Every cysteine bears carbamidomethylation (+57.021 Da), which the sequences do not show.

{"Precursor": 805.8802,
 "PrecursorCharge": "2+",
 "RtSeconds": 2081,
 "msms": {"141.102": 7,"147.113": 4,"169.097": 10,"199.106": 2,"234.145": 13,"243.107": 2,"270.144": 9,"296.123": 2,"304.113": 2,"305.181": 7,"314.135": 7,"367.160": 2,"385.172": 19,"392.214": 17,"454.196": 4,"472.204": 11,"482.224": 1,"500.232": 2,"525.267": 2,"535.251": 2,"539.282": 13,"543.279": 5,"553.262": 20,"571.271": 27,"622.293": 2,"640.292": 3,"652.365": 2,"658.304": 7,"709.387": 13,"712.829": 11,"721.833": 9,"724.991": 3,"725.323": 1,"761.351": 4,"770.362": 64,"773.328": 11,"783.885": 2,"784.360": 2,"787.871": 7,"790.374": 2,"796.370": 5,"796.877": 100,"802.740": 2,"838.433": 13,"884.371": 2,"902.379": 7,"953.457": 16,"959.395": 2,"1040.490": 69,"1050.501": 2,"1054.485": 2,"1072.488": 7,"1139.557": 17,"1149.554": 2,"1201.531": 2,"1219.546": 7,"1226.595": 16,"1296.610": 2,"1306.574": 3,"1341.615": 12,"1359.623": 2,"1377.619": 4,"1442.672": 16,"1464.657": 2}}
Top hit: APTDSVSDEGLFSASK, 0.99
Precursor mass error: -0.8 ppm
Matched intensity: 93%
Cleavages seen: 15 of 15
Identified fragments: a2 (141.102) | y1 (147.113) | b2 (169.097) | internal-PT (199.106) | y2 (234.145) | b3 (270.144) | internal-PTD-H2O (296.123) | internal-TDS (304.113) | y3 (305.181) | internal-PTD (314.135) | b4-H2O (367.160) | b4 (385.172) | y4 (392.214) | b5-H2O (454.196) | b5 (472.204) | internal-PTDSV (500.232) | y5 (539.282) | a6 (543.279) | b6-H2O (553.262) | b6 (571.271) | b7-H2O (640.292) | y6 (652.365) | b7 (658.304) | y7 (709.387) | y14-H2O^2 (712.829) | y14^2 (721.833) | y15-H2O^2 (761.351) | y15^2 (770.362) | b8 (773.328) | parent-H2O^2 (796.877) | y8 (838.433) | b9 (902.379) | y9 (953.457) | b10 (959.395) | y10 (1040.490) | b11 (1072.488) | y11 (1139.557) | b12-H2O (1201.531) | b12 (1219.546) | y12 (1226.595) | b13 (1306.574) | y13 (1341.615) | b14 (1377.619) | y14 (1442.672) | b15 (1464.657)

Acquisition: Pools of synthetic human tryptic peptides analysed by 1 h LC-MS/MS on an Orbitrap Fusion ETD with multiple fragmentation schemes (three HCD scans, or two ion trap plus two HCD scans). Sample conditions: run type: standard. These are HCD spectra. No biological sample was used; the peptides were synthesised.